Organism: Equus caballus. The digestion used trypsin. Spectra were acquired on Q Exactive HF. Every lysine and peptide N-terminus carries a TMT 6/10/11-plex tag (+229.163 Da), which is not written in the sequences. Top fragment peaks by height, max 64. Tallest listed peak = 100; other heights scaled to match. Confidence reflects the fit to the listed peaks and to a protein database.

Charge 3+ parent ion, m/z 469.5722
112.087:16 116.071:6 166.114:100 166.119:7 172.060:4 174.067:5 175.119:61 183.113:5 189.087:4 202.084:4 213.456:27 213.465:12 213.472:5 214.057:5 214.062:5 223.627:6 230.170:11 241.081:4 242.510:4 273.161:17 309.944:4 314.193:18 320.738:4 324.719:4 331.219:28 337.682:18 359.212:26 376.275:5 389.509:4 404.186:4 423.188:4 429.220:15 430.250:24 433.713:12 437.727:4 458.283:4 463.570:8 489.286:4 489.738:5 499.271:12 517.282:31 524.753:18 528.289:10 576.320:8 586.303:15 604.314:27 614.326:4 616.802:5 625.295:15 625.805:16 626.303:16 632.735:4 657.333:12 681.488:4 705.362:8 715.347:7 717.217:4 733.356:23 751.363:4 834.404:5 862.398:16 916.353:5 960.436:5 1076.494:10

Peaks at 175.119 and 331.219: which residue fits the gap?
The gap amounts to 156.100; the matching residue is arginine (R) at residue mass 156.101.

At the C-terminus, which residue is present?
The residue is arginine (R).

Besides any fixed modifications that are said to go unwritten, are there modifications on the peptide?
The answer is no.

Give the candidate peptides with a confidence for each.
EASSEEVDRR (confidence 99%)

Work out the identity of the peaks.
y1 at 175.119 | y2 at 331.219 | y2++ at 166.114 | y3++ at 223.627 | y4++ at 273.161 | y5++ at 337.682 | y9++ at 524.753 | b1 at 359.212 | b2 at 430.250 | b3 at 517.282 | b4 at 604.314 | b5 at 733.356 | b6 at 862.398 | b8 at 1076.494 | b9++ at 616.802 | y2-NH3 at 314.193 | y3-NH3 at 429.220 | y4-NH3 at 528.289 | y5-NH3 at 657.333 | y8-NH3 at 960.436 | b3-H2O at 499.271 | b4-H2O at 586.303 | b5-H2O at 715.347 | a3 at 489.286 | a4 at 576.320 | a5 at 705.362 | a6 at 834.404 | prec-H2O+++ at 463.570 | imm(R-NH3) at 112.087 | tag ion at 230.170

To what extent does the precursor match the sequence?
theoretical_mz=469.5740; error=-3.7 ppm.